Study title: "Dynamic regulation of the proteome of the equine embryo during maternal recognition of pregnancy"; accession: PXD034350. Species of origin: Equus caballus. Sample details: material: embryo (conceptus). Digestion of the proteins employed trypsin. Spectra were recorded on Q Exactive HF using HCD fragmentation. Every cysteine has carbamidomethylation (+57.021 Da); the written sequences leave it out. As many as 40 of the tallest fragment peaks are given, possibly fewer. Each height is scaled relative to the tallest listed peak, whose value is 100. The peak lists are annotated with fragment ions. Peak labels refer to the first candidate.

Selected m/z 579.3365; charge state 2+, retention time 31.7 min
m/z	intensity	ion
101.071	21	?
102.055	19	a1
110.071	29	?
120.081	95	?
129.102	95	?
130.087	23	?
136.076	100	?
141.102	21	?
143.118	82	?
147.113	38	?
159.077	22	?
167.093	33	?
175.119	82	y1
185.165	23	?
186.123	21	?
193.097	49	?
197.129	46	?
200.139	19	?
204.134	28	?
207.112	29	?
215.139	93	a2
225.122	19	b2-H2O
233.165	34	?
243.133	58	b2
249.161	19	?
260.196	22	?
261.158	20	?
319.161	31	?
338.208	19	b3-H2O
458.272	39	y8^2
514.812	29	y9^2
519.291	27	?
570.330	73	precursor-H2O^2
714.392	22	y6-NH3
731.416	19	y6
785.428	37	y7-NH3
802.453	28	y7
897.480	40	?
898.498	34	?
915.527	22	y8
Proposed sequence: EILAELTGRR [almost certain]
Elemental formula: C49H88N16O16 | Calculated mass: 1156.6564 Da | Bonds covered: 5 of 9 | Neutral mass: 1156.658 Da | Residues whose order the peaks leave open: E5-R9